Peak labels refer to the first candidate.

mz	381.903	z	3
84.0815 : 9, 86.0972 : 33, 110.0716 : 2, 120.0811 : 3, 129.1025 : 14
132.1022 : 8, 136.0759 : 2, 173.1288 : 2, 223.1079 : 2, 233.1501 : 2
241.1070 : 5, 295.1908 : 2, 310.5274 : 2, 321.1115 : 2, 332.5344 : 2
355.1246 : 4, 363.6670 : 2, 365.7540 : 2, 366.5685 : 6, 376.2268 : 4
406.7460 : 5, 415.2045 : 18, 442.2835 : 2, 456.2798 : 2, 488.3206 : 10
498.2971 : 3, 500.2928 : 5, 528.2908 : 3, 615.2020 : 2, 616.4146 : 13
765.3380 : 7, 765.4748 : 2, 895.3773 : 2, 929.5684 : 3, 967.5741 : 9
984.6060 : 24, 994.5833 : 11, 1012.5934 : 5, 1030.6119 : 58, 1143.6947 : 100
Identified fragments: 132.1022 y1; 233.1501 y2; 488.3206 y4; 616.4146 y5; 415.2045 b4; 528.2908 b5; 406.7460 b7^2; 456.2798 b8^2; 1012.5934 b9; 994.5833 b9-H2O; 498.2971 b9-NH3^2; 500.2928 a5; 984.6060 a9; 376.2268 precursor-NH3^3; 1143.6947 precursor; 84.0815 imm. K-NH3; 86.0972 imm. L/I
Proposed peptides:
#1 GRSNLKRVTL - 0.99
Elemental formula: C48H90N18O14
Cleavages seen: 6 of 9
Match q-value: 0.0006
Neutral mass: 1142.687 Da
Order not shown by the fragments: G1-N4

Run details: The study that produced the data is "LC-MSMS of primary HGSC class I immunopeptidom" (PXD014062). The material is from Homo sapiens. Sample conditions: material: ovarian tumor tissue; clinical group: high-grade serous ovarian carcinoma; extract: MHC class I immunoprecipitated peptides (W6/32). The workflow contained no protease digestion step. Acquisition instrument: Q Exactive HF.